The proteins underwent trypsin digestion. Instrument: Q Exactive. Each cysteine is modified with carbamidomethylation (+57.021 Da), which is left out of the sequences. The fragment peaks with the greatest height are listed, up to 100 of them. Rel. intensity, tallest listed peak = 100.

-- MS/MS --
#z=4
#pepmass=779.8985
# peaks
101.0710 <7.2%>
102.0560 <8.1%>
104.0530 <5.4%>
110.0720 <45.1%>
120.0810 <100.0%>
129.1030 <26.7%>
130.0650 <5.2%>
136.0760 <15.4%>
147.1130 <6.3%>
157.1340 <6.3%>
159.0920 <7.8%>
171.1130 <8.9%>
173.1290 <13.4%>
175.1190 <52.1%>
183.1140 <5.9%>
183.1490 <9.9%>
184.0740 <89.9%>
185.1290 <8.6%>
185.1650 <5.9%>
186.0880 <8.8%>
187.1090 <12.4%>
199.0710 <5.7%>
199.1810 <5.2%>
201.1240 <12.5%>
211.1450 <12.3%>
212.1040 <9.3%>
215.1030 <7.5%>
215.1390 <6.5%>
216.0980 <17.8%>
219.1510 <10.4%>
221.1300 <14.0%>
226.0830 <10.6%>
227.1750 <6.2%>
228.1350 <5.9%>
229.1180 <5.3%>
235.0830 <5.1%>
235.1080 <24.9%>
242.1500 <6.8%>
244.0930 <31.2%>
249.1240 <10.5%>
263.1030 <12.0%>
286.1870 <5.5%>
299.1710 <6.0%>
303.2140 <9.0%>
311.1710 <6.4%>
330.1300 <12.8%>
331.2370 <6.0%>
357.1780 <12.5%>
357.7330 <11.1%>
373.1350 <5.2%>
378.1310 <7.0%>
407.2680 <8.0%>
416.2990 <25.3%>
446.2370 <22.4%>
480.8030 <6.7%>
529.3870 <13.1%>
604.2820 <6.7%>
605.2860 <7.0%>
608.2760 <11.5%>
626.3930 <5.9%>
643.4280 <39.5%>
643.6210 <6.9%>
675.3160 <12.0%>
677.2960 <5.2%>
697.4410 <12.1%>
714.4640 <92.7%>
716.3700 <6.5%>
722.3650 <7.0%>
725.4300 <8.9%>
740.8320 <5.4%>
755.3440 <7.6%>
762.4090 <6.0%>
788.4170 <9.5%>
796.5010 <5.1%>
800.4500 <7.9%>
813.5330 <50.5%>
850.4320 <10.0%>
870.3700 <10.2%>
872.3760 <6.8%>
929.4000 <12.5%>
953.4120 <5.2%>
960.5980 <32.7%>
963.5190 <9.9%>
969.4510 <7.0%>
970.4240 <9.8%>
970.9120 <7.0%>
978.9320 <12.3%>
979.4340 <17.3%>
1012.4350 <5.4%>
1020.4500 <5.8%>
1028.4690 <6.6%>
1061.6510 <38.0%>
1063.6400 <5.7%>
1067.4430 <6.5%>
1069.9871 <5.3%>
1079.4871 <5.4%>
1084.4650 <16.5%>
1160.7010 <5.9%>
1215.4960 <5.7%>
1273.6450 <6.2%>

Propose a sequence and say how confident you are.
NELNHFDVDMHKFDDVVTFVANIIKR [0.99]

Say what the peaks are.
mz,ion
175.1190,y1
303.2140,y2
416.2990,y3
529.3870,y4
643.4280,y5
714.4640,y6
357.7330,y6++
813.5330,y7
407.2680,y7++
960.5980,y8
480.8030,y8++
1061.6510,y9
1160.7010,y10
244.0930,b2
357.1780,b3
608.2760,b5
755.3440,b6
870.3700,b7
969.4510,b8
1084.4650,b9
1215.4960,b10
740.8320,b12++
929.4000,b15++
978.9320,b16++
1028.4690,b17++
286.1870,y2-NH3
626.3930,y5-NH3
697.4410,y6-NH3
796.5010,y7-NH3
226.0830,b2-H2O
1067.4430,b9-NH3
970.4240,b16-NH3++
1069.9871,b18-H2O++
216.0980,a2
171.1130,int(VA)
173.1290,int(VT-CO)
183.1140,int(VT-H2O)
186.0880,int(AN)
187.1090,int(DV-CO)
199.1810,int(II-CO)
201.1240,int(VT)
215.1030,int(DV)
221.1300,int(TF-CO)
227.1750,int(II)
228.1350,int(LN)
235.1080,int(FD-CO)
249.1240,int(TF)
263.1030,int(FD)
299.1710,int(ANI)
330.1300,int(DVD)
378.1310,int(FDD)
102.0560,immonium E
104.0530,immonium M
110.0720,immonium H
120.0810,immonium F
979.4340,b16++ 13C